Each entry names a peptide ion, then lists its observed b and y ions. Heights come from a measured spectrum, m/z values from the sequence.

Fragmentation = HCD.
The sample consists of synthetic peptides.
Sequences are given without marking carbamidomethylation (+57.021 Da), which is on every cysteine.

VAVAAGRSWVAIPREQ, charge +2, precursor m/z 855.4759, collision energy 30
147.08 ... 959 "y1" | 171.11 ... 170 "b2" | 270.18 ... 200 "b3" | 341.22 ... 100 "b4" | 499.28 ... 90 "b10(2+)" |
529.27 ... 999 "y4" | 625.38 ... 290 "b7" | 642.36 ... 120 "y5" | 685.37 ... 100 "y12(2+)" | 712.41 ... 80 "b8" |
713.39 ... 320 "y6" | 717.92 ... 529 "b14(2+)" | 782.44 ... 849 "b15(2+)" | 812.46 ... 210 "y7" | 997.56 ... 190 "b10" |
998.54 ... 250 "y8" | 1068.59 ... 360 "b11" | 1085.57 ... 300 "y9" | 1181.68 ... 929 "b12"

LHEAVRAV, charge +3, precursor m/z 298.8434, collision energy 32
118.09 ... 120 "y1" | 189.12 ... 60 "y2" | 251.15 ... 899 "b2" | 345.22 ... 999 "y3" | 353.70 ... 150 "b6(2+)" |
380.19 ... 679 "b3" | 391.22 ... 30 "y7(2+)" | 444.29 ... 340 "y4" | 451.23 ... 90 "b4" | 515.33 ... 100 "y5" |
644.37 ... 140 "y6"

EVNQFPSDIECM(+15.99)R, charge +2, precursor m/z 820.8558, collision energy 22
229.12 ... 20 "b2" | 343.16 ... 30 "b3" | 471.22 ... 110 "b4" | 482.18 ... 30 "y3" | 512.22 ... 30 "y8(2+)" |
585.75 ... 30 "y9(2+)" | 611.23 ... 70 "y4" | 618.29 ... 290 "b5" | 649.78 ... 20 "y10(2+)" | 706.80 ... 140 "y11(2+)" |
724.31 ... 30 "y5" | 839.34 ... 20 "y6" | 926.37 ... 40 "y7" | 1023.42 ... 999 "y8" | 1030.48 ... 20 "b9" |
1170.49 ... 210 "y9" | 1298.55 ... 30 "y10" | 1412.59 ... 10 "y11"

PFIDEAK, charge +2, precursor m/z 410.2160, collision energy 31
147.11 ... 380 "y1" | 218.15 ... 649 "y2" | 245.13 ... 569 "b2" | 347.19 ... 250 "y3" | 358.21 ... 80 "b3" |
462.22 ... 450 "y4" | 473.24 ... 180 "b4" | 575.30 ... 889 "y5" | 602.28 ... 60 "b5" | 722.37 ... 999 "y6"

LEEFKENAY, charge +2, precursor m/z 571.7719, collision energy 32
182.08 ... 879 "y1" | 243.13 ... 999 "b2" | 253.12 ... 160 "y2" | 367.16 ... 20 "y3" | 372.18 ... 240 "b3" |
445.72 ... 30 "b7(2+)" | 496.20 ... 30 "y4" | 519.24 ... 80 "b4" | 624.30 ... 330 "y5" | 771.37 ... 350 "y6" |
776.38 ... 90 "b6" | 890.43 ... 110 "b7" | 900.41 ... 589 "y7" | 961.46 ... 150 "b8" | 1029.45 ... 260 "y8"

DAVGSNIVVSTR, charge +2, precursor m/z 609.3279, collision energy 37
175.12 ... 140 "y1" | 187.07 ... 460 "b2" | 276.17 ... 50 "y2" | 286.14 ... 80 "b3" | 343.16 ... 40 "b4" |
363.20 ... 240 "y3" | 462.27 ... 340 "y4" | 561.34 ... 589 "y5" | 657.32 ... 20 "b7" | 674.42 ... 200 "y6" |
788.46 ... 190 "y7" | 875.49 ... 210 "y8" | 932.52 ... 999 "y9" | 1031.58 ... 100 "y10"

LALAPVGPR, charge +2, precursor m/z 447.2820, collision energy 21
185.13 ... 480 "b2" | 263.16 ... 320 "y5(2+)" | 298.21 ... 330 "b3" | 298.68 ... 30 "y6(2+)" | 329.19 ... 30 "y3" |
355.22 ... 110 "y7(2+)" | 369.25 ... 250 "b4" | 390.74 ... 20 "y8(2+)" | 428.26 ... 20 "y4" | 525.31 ... 999 "y5" |
596.35 ... 420 "y6" | 709.44 ... 669 "y7" | 780.47 ... 140 "y8"

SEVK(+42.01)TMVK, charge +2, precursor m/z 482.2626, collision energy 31
147.11 ... 210 "y1" | 217.08 ... 809 "b2" | 246.18 ... 140 "y2" | 316.15 ... 40 "b3" | 324.69 ... 40 "y5(2+)" |
374.23 ... 210 "y6(2+)" | 377.22 ... 140 "y3" | 478.27 ... 430 "y4" | 486.26 ... 10 "b4" | 587.30 ... 10 "b5" |
648.37 ... 779 "y5" | 747.44 ... 999 "y6" | 876.49 ... 50 "y7"

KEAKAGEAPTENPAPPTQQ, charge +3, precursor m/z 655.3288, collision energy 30
147.08 ... 509 "y1" | 275.14 ... 100 "y2" | 329.18 ... 20 "b3" | 376.18 ... 20 "y3" | 393.21 ... 20 "b8(2+)" |
441.74 ... 20 "b9(2+)" | 457.28 ... 20 "b4" | 473.24 ... 100 "y4" | 492.26 ... 30 "b10(2+)" | 556.78 ... 80 "b11(2+)" |
570.29 ... 999 "y5" | 613.80 ... 330 "b12(2+)" | 641.33 ... 20 "y6" | 662.33 ... 130 "b13(2+)" | 697.85 ... 599 "b14(2+)" |
714.38 ... 40 "b7" | 738.38 ... 60 "y7" | 746.38 ... 80 "b15(2+)" | 785.42 ... 110 "b8" | 794.90 ... 20 "b16(2+)" |
845.43 ... 70 "b17(2+)" | 852.42 ... 20 "y8" | 882.47 ... 30 "b9" | 909.46 ... 120 "b18(2+)" | 983.52 ... 20 "b10" |
1112.56 ... 40 "b11" | 1226.60 ... 70 "b12" | 1394.69 ... 180 "b14"

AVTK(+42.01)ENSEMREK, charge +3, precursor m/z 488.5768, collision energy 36
147.11 ... 90 "y1" | 171.11 ... 410 "b2" | 272.16 ... 659 "b3" | 276.16 ... 40 "y2" | 390.19 ... 70 "y6(2+)" |
432.26 ... 130 "y3" | 447.21 ... 50 "y7(2+)" | 511.73 ... 100 "y8(2+)" | 563.30 ... 440 "y4" | 596.78 ... 320 "y9(2+)" |
647.31 ... 420 "y10(2+)" | 692.34 ... 220 "y5" | 779.37 ... 350 "y6" | 893.41 ... 609 "y7" | 1022.46 ... 999 "y8" |
1192.56 ... 50 "y9"

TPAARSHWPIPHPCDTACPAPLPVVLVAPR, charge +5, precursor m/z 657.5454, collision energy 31
175.12 ... 80 "y1" | 199.11 ... 30 "b2" | 272.17 ... 90 "y2" | 343.21 ... 150 "y3" | 361.19 ... 30 "b7(2+)" |
425.78 ... 400 "y8(2+)" | 442.28 ... 360 "y4" | 454.23 ... 280 "b8(2+)" | 497.28 ... 20 "b5" | 502.76 ... 40 "b9(2+)" |
530.85 ... 20 "y10(2+)" | 555.36 ... 370 "y5" | 559.30 ... 80 "b10(2+)" | 575.28 ... 40 "b15(3+)" | 584.32 ... 20 "b6" |
608.96 ... 150 "b16(3+)" | 632.64 ... 370 "b17(3+)" | 654.43 ... 500 "y6" | 676.35 ... 120 "b12(2+)" | 685.98 ... 380 "b18(3+)" |
718.33 ... 40 "b19(3+)" | 721.37 ... 150 "b7" | 742.01 ... 70 "b20(3+)" | 753.50 ... 130 "y7" | 774.36 ... 40 "b21(3+)" |
844.41 ... 20 "b23(3+)" | 850.55 ... 999 "y8" | 862.41 ... 60 "b15(2+)" | 907.45 ... 90 "b8" | 912.93 ... 60 "b16(2+)" |
948.45 ... 410 "b17(2+)" | 963.63 ... 50 "y9" | 1028.47 ... 260 "b18(2+)" | 1060.69 ... 390 "y10" | 1112.51 ... 130 "b20(2+)" |
1117.59 ... 60 "b10" | 1351.70 ... 40 "b12"

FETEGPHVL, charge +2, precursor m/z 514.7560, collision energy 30
132.10 ... 340 "y1" | 231.17 ... 80 "y2" | 277.12 ... 659 "b2" | 326.18 ... 10 "y6(2+)" | 368.23 ... 80 "y3" |
378.17 ... 50 "b3" | 399.67 ... 30 "b7(2+)" | 449.21 ... 40 "b8(2+)" | 465.28 ... 90 "y4" | 522.30 ... 330 "y5" |
651.35 ... 150 "y6" | 752.39 ... 999 "y7" | 798.34 ... 30 "b7" | 881.44 ... 190 "y8"

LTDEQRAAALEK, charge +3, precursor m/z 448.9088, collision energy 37
147.11 ... 999 "y1" | 215.14 ... 240 "b2" | 276.16 ... 430 "y2" | 389.24 ... 110 "y3" | 443.76 ... 270 "y8(2+)" |
460.28 ... 100 "y4" | 508.28 ... 210 "y9(2+)" | 565.79 ... 320 "y10(2+)" | 602.35 ... 70 "y6" | 616.32 ... 500 "y11(2+)" |
743.37 ... 170 "b6" | 758.45 ... 80 "y7" | 956.48 ... 609 "b9" | 1015.55 ... 50 "y9"